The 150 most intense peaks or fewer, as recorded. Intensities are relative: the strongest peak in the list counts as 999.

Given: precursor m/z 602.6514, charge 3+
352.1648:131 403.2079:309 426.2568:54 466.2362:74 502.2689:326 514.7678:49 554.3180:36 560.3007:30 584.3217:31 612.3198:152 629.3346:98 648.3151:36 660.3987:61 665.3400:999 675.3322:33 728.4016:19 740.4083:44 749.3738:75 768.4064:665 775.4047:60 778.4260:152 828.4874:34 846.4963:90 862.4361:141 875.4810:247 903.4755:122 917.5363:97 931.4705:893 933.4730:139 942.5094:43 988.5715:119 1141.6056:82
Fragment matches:
b3: 352.1648
y4: 403.2079
b7²⁺: 466.2362
y5: 502.2689
b8²⁺: 514.7678
a5: 584.3217
b5: 612.3198
y6-NH3: 648.3151
y6: 665.3400
a6: 740.4083
b6: 768.4064
y7: 778.4260
y8: 875.4810
p²⁺: 903.4755
b7: 931.4705
b9: 1141.6056
Best match: DVHFLK(fo)YPIYVGGNR
Estimated confidence: probable, 90%
Chemical formula: C85H124N22O22
Precursor error: +3.5 ppm
Precursor neutral mass: 1804.932 Da

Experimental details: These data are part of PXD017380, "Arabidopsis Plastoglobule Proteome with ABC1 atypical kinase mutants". Organism: Arabidopsis thaliana. The digesting enzyme was trypsin. Which instrument? Q Exactive.